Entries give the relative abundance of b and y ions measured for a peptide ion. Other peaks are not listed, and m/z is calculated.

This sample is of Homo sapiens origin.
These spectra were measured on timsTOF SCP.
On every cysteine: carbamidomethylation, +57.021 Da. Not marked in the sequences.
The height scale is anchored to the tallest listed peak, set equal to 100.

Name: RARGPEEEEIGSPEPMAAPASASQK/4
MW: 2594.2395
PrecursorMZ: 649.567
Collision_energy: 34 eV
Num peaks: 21
344.6848 100 y7++
433.2405 72 y4
520.2725 58 y5
527.7493 72 b9++
529.7686 96 y11++
584.2913 38 b10++
591.3097 55 y6
612.8020 53 b11++
642.8163 33 y13++
656.3180 82 b12++
688.3624 88 y7
704.8444 71 b13++
759.3995 75 y8
769.3657 75 b14++
830.4366 35 y9
883.4124 72 b16++
918.9309 79 b17++
954.4495 8 b18++
1054.4912 42 b9
1058.5299 76 y11
1187.5725 8 y12

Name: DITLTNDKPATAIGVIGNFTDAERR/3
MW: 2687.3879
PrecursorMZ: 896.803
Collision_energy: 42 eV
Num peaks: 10
266.1535 100 y4++
330.1660 32 b3
331.2201 47 y2
443.2500 53 b4
747.3744 17 y6
894.4428 29 y7
894.4736 64 y17++
958.5211 61 y18++
1065.5072 59 y9
1123.5798 46 y21++

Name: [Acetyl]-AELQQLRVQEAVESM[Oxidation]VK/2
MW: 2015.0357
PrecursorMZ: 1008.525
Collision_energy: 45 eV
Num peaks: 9
393.2166 96 y3
480.2487 100 y4
484.2402 91 b4
609.2913 67 y5
612.2988 67 b5
708.3597 86 y6
779.3968 87 y7
1407.7590 34 b12
1623.8336 10 b14

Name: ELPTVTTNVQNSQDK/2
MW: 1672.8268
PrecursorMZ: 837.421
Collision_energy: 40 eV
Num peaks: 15
390.1983 70 y3
441.2344 79 b4
477.2303 50 y4
540.3028 68 b5
591.2733 43 y5
641.3505 100 b6
719.3318 51 y6
818.4003 31 y7
856.4411 37 b8
932.4432 91 y8
955.5095 9 b9
1033.4908 54 y9
1134.5386 50 y10
1233.6069 37 y11
1431.7074 35 y13

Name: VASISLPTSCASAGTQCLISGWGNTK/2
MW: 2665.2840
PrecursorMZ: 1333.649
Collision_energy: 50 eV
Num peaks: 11
371.2289 17 b4
419.2249 90 y4
458.2609 43 b5
571.3450 100 b6
605.3042 37 y5
662.3256 27 y6
749.3577 74 y7
862.4418 33 y8
975.5258 44 y9
1135.5564 5 y10
1579.7533 43 y15

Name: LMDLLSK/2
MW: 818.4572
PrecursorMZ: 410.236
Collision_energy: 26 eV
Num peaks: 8
234.1448 46 y2
245.1318 51 b2
347.2289 38 y3
360.1588 91 b3
473.2428 42 b4
575.3399 100 y5
586.3269 24 b5
706.3804 76 y6

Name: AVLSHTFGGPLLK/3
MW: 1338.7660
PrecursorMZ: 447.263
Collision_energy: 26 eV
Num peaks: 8
485.2794 95 y9++
527.3552 54 y5
528.7955 100 y10++
584.3766 18 y6
585.3375 68 y11++
634.8717 65 y12++
731.4451 43 y7
832.4927 42 y8

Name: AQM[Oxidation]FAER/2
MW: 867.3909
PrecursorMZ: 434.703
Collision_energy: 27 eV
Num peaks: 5
304.1616 79 y2
347.1384 69 b3
375.1987 55 y3
522.2671 100 y4
669.3025 78 y5

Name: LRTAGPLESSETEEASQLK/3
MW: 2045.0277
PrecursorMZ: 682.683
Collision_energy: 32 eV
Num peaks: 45
260.1969 18 y2
270.1924 14 b2
298.6794 23 b6++
338.1872 17 y6++
355.2214 23 b7++
371.2401 21 b3
388.2554 23 y3
402.7085 16 y7++
419.7427 100 b8++
442.2773 7 b4
453.2324 24 y8++
463.2587 29 b9++
475.2875 19 y4
499.2987 34 b5
506.7747 17 b10++
517.7537 25 y9++
546.3246 21 y5
561.2697 26 y10++
571.2960 21 b11++
596.3515 12 b6
604.7857 13 y11++
621.8199 34 b12++
669.3070 26 y12++
675.3672 42 y6
686.3412 28 b13++
709.4355 40 b7
750.8625 21 b14++
774.3754 23 y14++
786.3810 12 b15++
804.4098 44 y7
829.8970 16 b16++
838.4047 15 y16++
838.4781 26 b8
888.9285 18 y17++
893.9263 13 b17++
905.4575 36 y8
925.5101 16 b9
1012.5422 12 b10
1034.5000 14 y9
1121.5321 14 y10
1141.5848 9 b11
1208.5641 9 y11
1242.6324 13 b12
1337.6067 7 y12
1371.6750 5 b13